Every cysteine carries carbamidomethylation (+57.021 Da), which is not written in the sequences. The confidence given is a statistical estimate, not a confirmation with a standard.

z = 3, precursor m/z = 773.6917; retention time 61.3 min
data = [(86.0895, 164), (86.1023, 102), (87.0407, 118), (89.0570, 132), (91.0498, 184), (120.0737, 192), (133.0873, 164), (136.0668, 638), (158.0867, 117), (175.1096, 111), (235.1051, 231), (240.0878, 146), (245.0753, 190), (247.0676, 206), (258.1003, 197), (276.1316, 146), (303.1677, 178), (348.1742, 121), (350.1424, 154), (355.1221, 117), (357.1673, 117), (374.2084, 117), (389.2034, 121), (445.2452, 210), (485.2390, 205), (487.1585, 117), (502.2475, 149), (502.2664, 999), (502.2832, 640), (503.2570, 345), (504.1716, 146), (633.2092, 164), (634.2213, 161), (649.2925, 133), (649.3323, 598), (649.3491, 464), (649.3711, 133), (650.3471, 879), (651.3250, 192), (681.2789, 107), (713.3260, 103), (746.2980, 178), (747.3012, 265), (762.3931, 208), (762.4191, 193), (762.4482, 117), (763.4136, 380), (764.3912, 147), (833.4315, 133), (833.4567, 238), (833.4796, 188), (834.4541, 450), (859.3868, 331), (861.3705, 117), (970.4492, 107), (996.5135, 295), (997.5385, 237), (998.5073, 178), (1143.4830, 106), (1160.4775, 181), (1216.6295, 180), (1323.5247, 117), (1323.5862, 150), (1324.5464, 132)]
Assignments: 502.2664 = y6 | 649.3491 = y7 | 859.3868 = b7 | 996.5135 = y10 | 833.4567 = y9 | 445.2452 = y5 | 485.2390 = y6-NH3 | 762.4191 = y8 | 1160.4775 = b10 | 1216.6295 = y12 | 746.2980 = b6 | 633.2092 = b5 | 276.1316 = internal FGA | 504.1716 = b4 | 374.2084 = y4 | 487.1585 = b4-NH3 | 1323.5247 = b11
Peptide candidates:
1) MDEQELIN[+0.9840]EGYYAIFGAAGAR	low, 55%
2) MDEQELINEGYYAIFGAAGAR as its M+1 isotope	low, 40%
Deamidation and a 13C precursor both add about 1 Da.
Protein: Aconitate hydratase B (acnB, P56418)
Species: Helicobacter pylori
Precursor neutral mass: 2318.053 Da

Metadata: Recorded for this sample: organism: Helicobacter pylori. Protease for the digest: trypsin.